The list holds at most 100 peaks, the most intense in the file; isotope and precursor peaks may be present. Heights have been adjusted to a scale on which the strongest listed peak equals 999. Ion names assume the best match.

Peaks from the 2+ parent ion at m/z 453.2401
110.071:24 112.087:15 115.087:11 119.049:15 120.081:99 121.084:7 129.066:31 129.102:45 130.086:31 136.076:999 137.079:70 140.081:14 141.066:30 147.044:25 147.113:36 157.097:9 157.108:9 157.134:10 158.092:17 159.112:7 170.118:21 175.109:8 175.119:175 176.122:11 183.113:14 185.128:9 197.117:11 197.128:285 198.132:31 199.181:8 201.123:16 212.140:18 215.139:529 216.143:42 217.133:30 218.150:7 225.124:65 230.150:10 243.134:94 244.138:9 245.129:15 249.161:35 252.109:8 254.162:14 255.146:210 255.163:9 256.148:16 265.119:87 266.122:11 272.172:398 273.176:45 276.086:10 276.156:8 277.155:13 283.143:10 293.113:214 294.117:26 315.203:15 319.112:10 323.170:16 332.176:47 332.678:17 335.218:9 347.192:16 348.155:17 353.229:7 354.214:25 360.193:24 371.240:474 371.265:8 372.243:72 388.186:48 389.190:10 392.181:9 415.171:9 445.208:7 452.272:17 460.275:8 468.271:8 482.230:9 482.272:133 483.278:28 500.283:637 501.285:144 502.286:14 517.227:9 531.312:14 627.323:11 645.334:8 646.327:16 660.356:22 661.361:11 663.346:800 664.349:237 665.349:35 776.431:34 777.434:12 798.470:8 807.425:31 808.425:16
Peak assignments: {"175.12": "y1", "272.17": "y2", "371.24": "y3", "500.28": "y4", "663.35": "y5", "332.18": "y5++", "776.43": "y6", "243.13": "b2", "157.11": "y1-H2O", "158.09": "y1-NH3", "254.16": "y2-H2O", "255.15": "y2-NH3", "353.23": "y3-H2O", "354.21": "y3-NH3", "482.27": "y4-H2O", "645.33": "y5-H2O", "323.17": "y5-H2O++", "225.12": "b2-H2O", "388.19": "b3-H2O", "517.23": "b4-H2O", "215.14": "a2", "197.13": "int. VP", "249.16": "int. LY-CO", "265.12": "int. YE-CO", "277.16": "int. LY", "293.11": "int. YE", "392.18": "int. YEV", "112.09": "imm(R-NH3)", "136.08": "imm(Y)", "137.08": "imm(Y) isotope", "176.12": "y1 isotope", "198.13": "int. VP isotope", "216.14": "a2 isotope", "244.14": "b2 isotope", "256.15": "y2-NH3 isotope", "266.12": "int. YE-CO isotope", "273.18": "y2 isotope", "294.12": "int. YE isotope", "332.68": "y5++ isotope", "372.24": "y3 isotope", "389.19": "b3-H2O isotope", "483.28": "y4-H2O isotope", "501.29": "y4 isotope", "502.29": "y4 2nd isotope", "664.35": "y5 isotope", "665.35": "y5 2nd isotope", "777.43": "y6 isotope"}
Top hit: ELYEVPR
Estimated probability: 99%
PTMs: none
Formula: C41H64N10O13
Calculated monoisotopic mass: 904.4654 Da
Precursor mass error: +0.2 ppm
Intensity explained: 88%
Source protein: Putative pyruvate, phosphate dikinase regulatory protein (ppsR, A0A857DEQ8)
Residues: 185-191
Species: Dehalobacter restrictus

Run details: Sample origin: Dehalobacter restrictus. Peptides were produced with trypsin as the protease. Instrument = Orbitrap Exploris 480; fragmentation = HCD.